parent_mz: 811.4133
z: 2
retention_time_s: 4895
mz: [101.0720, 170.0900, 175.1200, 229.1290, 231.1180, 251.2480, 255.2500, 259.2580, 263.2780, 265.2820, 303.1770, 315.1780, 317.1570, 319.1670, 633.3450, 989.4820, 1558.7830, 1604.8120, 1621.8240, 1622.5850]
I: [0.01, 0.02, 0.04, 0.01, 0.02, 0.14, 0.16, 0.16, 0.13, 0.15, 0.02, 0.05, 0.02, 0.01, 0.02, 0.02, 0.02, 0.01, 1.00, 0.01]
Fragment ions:
101.07	Q immonium
175.12	y1
229.13	y2-NH3
303.18	y3
633.35	b4
989.48	y9
1621.82	precursor
Peptide: [+304.2071]-AAADGSLQWDGAR - 90%
Modified residues: a TMTpro tag on the N-terminus | Calculated mass: 1620.8181 Da | Precursor mass error: -3.7 ppm | Bonds covered: 3 of 12

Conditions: The sample derives from Cricetulus griseus. Experimental condition: run type: fraction series; strain: CHO-K1 GS; material: cells; extract: tryptic peptides, high pH reversed-phase fraction; fraction: fraction 2. Proteins were subjected to digestion with trypsin. The instrument in this experiment was timsTOF Pro.